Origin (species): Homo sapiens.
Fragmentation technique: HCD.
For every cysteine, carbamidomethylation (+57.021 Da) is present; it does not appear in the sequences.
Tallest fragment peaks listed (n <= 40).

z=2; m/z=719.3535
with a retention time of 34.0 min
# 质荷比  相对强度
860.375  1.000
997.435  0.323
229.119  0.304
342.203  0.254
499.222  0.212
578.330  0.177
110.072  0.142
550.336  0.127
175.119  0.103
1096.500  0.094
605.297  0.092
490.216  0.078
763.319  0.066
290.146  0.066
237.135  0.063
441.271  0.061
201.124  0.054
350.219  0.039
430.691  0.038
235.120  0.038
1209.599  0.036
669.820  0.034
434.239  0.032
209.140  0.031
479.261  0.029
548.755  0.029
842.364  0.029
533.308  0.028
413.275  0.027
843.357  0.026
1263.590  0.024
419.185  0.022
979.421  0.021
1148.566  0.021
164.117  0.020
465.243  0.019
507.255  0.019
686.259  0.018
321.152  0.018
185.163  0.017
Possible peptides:
* VEIVHPSQEEDR	99%
Mods: none | Chemical formula: C60H96N18O23 | Theoretical neutral mass: 1436.6896 Da | Precursor error: +2.0 ppm | Matched intensity: 95% | Protein match: Serine/threonine-protein phosphatase 6 regulatory subunit 3 (PPP6R3, Q5H9R7) | Protein's organism: Homo sapiens
Matched peaks: 175.119 -> y1, 290.146 -> y2, 419.185 -> y3, 763.319 -> y6, 860.375 -> y7, 430.691 -> y7++, 997.435 -> y8, 499.222 -> y8++, 1096.500 -> y9, 548.755 -> y9++, 605.297 -> y10++, 669.820 -> y11++, 229.119 -> b2, 342.203 -> b3, 441.271 -> b4, 578.330 -> b5, 1148.566 -> b10, 1263.590 -> b11, 842.364 -> y7-H2O, 843.357 -> y7-NH3, 979.421 -> y8-H2O, 490.216 -> y8-H2O++, 201.124 -> a2, 413.275 -> a4, 550.336 -> a5, 209.140 -> internal VH-CO, 235.120 -> internal HP, 237.135 -> internal VH, 350.219 -> internal IVH, 479.261 -> internal EIVH, 686.259 -> internal PSQEED, 110.072 -> immonium H